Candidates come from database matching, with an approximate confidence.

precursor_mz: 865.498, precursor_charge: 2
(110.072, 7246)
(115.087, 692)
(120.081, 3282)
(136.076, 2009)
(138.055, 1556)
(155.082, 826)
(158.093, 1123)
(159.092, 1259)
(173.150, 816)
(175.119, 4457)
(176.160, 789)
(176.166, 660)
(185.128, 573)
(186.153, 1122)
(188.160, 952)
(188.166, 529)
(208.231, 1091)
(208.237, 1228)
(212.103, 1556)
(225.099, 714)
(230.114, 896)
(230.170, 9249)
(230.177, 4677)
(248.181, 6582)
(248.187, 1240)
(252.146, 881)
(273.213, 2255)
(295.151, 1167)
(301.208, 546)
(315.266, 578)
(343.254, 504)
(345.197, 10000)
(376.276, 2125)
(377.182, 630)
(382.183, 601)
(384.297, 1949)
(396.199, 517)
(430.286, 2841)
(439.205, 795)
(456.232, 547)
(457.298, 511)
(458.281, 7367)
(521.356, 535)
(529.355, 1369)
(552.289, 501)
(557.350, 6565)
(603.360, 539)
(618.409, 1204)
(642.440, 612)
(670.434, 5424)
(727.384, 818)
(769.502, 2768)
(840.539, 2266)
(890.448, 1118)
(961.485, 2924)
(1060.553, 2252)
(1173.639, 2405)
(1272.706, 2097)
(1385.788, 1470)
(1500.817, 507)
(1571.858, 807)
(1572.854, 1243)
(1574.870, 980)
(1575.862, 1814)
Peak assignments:
175.12	y1+
456.23	y4+
727.38	y7+
890.45	y8+
961.49	y9+
1060.55	y10+
1173.64	y11+
1272.71	y12+
1385.79	y13+
345.20	b1+
458.28	b2+
557.35	b3+
670.43	b4+
769.50	b5+
840.54	b6+
158.09	y1-NH3+
295.15	y2-NH3+
382.18	y3-NH3+
439.21	y4-NH3+
552.29	y5-NH3+
430.29	a2+
529.36	a3+
642.44	a4+
185.13	internal-AL
225.10	internal-SH
110.07	immonium H
136.08	immonium Y
230.17	cleaved tag
Rank 1: [TMT6plex]-DIVLVAYSALGSHR (0.99)
Mods: a TMT 6/10/11-plex tag on the N-terminus
Molecular formula: C75[13C]4H129N20[15N]O22
Intensity explained: 63%
Backbone bonds with an ion: 9 of 13
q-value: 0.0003
Measured neutral mass: 1728.981 Da
Order taken from the database: S8-L10, G11-H13

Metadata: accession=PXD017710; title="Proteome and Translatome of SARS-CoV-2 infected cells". The sample is from Homo sapiens. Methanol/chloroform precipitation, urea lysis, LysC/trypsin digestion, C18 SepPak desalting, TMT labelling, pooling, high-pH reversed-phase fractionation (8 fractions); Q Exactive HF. The sample: run type: fraction series; material: cells; fraction: 8. Digest: trypsin. The measurements used Q Exactive HF as the mass spectrometer and HCD for fragmentation.